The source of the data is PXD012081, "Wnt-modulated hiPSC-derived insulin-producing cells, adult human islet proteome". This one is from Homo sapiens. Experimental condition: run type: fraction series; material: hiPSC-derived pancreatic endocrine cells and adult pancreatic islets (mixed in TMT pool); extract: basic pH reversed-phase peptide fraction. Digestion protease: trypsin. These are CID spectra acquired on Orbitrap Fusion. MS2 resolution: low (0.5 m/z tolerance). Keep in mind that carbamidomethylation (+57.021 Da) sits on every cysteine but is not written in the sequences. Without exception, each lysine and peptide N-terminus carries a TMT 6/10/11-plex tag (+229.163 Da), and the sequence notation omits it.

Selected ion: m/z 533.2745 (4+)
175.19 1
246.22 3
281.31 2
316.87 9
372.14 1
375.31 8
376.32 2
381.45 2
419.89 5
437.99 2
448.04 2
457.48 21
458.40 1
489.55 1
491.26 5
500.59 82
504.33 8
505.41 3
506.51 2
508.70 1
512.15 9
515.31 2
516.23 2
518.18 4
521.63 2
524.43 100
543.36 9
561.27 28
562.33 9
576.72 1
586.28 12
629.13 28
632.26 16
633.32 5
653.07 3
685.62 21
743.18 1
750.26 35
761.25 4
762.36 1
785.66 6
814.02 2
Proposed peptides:
1. RRQEEEAGALEAGEEAR | 99%
Formula: C83[13C]4H145N28[15N]O33
Monoisotopic mass: 2129.0664 Da
Precursor error: +1.2 ppm
Intensity explained: 91%
Bond coverage: 6 of 16
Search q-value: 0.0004
Protein: Myosin-14 (MYH14, Q7Z406)
Precursor neutral mass: 2129.069 Da
Ion assignments: y_2 at 246.22; y_3 at 375.31; y_4 at 504.33; y_5 at 561.27; y_5++ at 281.31; y_6 at 632.26; y_6++ at 316.87; y_7 at 761.25; y_7++ at 381.45; b_10++ at 685.62; b_10+++ at 457.48; b_11++ at 750.26; b_11+++ at 500.59; b_12++ at 785.66; b_13++ at 814.02; b_14+++ at 586.28; b_2-H2O or b_12+++ at 524.43; y_5-H2O or b_13+++ at 543.36; b_9++ or b_15+++ at 629.13; y_3 iso1 at 376.32; y_4 iso1 at 505.41; y_5 iso1 at 562.33; y_6 iso1 at 633.32; y_7 iso1 at 762.36